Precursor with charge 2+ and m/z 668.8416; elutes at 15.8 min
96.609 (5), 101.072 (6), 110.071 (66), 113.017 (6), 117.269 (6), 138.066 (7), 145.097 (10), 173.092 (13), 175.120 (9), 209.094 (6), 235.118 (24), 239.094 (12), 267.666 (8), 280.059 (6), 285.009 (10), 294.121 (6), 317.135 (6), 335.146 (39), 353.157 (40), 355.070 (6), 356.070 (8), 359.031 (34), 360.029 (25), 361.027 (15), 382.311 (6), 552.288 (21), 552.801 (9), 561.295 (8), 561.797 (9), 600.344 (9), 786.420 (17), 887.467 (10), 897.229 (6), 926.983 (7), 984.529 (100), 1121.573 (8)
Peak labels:
| m/z | ion |
|---|---|
| 101.07 | imm. Q |
| 110.07 | imm. H |
| 175.12 | y1+ |
| 235.12 | internal-HP |
| 335.15 | b3-H2O+ |
| 353.16 | b3+ |
| 552.29 | y10-H2O++ |
| 561.30 | y10++ |
| 561.80 | y10++ isotope |
| 600.34 | y6+ |
| 786.42 | y7+ |
| 887.47 | y8+ |
| 984.53 | y9+ |
| 1121.57 | y10+ |
Interpretation: SQHPTWGPSAIR, probability 0.99
Mass error: +0.2 ppm
Share of listed intensity explained: 63%
Bond coverage: 6 of 11
Neutral mass: 1335.669 Da
Stretches of unproven order: S1-Q2, G7-I11

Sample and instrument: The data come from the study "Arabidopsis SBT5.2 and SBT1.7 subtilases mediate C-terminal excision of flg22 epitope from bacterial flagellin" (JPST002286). The sample: organism: Arabidopsis thaliana; strain: Columbia; material: native 2D gel piece of submerged culture medium; genotype: wild type; medium: B5 liquid medium with 1% sucrose; extract: in-gel Lys-C/trypsin digest. The digest was prepared with trypsin. Instrument: Q Exactive; fragmentation: HCD.